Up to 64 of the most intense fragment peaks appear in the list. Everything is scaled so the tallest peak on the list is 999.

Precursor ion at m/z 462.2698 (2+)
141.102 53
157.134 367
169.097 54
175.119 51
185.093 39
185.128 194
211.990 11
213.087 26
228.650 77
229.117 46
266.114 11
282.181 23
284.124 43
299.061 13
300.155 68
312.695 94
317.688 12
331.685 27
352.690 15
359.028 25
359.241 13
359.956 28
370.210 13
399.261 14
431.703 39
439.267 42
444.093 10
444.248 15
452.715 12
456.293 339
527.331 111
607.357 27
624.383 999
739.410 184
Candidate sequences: {"ALDPAPLAR": "99%"}
Formula: C41H70N12O12 | Monoisotopic mass: 922.5236 Da | Error: +1.5 ppm | Intensity explained: 93% | From protein: Transmembrane protein 266 (TMEM266, Q2M3C6) | Residues: 449-457 | Taxon: Homo sapiens | Observed mass: 922.525 Da
Interpreted peaks: PA-CO internal = 141.10, a2+ = 157.13, PA internal = 169.10, y1+ = 175.12, DP-CO internal = 185.09, b2+ = 185.13, DP internal = 213.09, y4++ = 228.65, LD internal = 229.12, APL internal = 282.18, DPA internal = 284.12, b3+ = 300.16, y6++ = 312.70, y3+ = 359.24, y7++ = 370.21, y4-NH3+ = 439.27, y4+ = 456.29, y5+ = 527.33, y6-NH3+ = 607.36, y6+ = 624.38, y7+ = 739.41

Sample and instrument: The sample is from Homo sapiens. The digestion used trypsin. The fragmentation method was HCD.